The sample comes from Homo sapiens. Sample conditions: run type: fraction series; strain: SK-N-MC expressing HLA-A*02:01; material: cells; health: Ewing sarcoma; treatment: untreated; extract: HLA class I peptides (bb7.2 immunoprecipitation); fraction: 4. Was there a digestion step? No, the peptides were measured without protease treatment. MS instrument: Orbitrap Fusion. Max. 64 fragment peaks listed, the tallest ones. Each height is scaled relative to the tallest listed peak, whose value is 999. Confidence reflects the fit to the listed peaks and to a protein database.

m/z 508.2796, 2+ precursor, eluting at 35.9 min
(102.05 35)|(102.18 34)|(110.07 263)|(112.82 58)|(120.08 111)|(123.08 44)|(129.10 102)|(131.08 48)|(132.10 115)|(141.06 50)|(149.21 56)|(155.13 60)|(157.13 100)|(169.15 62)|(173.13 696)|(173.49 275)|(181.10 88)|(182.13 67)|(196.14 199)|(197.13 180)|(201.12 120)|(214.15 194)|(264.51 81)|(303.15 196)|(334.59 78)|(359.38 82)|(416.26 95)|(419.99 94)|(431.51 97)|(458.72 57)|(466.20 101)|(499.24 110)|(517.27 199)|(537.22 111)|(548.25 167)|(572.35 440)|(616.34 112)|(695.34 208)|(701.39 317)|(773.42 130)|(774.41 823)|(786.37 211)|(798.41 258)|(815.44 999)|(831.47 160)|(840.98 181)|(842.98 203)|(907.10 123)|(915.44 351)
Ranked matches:
#1 SLNEGVRQL - 99%
Modified residues: none
Monoisotopic mass: 1014.5458 Da
Precursor error: -1.1 ppm
Explained intensity: 34%
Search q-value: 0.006
From protein: Proline-rich protein 5 (PRR5, P85299)
Precursor neutral mass: 1014.545 Da
Residues whose order the peaks leave open: S1-L2, G5-V6, R7-Q8
Peak annotations:
ion	m/z
Imm-E	102.05
y1	132.10
a2	173.13
b2	201.12
y3	416.26
y5	572.35
y6	701.39
y7-NH3	798.41
y7	815.44